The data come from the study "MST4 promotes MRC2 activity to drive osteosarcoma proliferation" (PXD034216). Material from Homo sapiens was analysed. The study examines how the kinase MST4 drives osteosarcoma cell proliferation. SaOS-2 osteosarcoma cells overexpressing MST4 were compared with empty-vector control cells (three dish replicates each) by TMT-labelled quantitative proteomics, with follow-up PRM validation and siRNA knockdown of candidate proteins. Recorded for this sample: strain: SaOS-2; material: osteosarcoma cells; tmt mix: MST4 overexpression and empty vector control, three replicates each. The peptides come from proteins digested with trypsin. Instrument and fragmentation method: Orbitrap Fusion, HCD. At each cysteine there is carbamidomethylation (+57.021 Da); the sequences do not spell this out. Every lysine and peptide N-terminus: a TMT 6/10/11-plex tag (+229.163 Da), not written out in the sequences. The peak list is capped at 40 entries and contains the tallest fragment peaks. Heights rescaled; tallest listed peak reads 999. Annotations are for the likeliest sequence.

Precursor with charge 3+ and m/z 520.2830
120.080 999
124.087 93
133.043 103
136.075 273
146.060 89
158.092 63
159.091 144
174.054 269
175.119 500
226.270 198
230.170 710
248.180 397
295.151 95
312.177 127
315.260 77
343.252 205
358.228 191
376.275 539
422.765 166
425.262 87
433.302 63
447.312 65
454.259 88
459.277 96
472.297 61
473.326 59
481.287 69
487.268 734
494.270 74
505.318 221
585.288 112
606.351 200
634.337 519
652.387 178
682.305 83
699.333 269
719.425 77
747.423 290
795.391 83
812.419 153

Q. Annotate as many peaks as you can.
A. y1 at 175.119, y2 at 312.177, y3 at 425.262, y4 at 585.288, y5 at 699.333, y6 at 812.419, b1 at 358.228, b2 at 487.268, b3 at 634.337, b4 at 747.423, y1-NH3 at 158.092, y2-NH3 at 295.151, y5-NH3 at 682.305, y6-NH3 at 795.391, a2 at 459.277, a3 at 606.351, a4 at 719.425, imm(F) at 120.080, imm(C(cam)) at 133.043, tag ion at 230.170

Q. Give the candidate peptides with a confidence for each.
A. QEFLLNCLHR
Match probability: 0.99
Next best: nothing close

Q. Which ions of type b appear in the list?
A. b1, b2, b3 and b4.

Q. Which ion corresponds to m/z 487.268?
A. At m/z 487.268 the ion is b2, which denotes the first 2 residues (QE), charge 1+.

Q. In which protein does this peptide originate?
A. RalA-binding protein 1 (RALBP1, Q15311), residues 405 to 414.

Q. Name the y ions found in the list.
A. y1, y2, y3, y4, y5 and y6.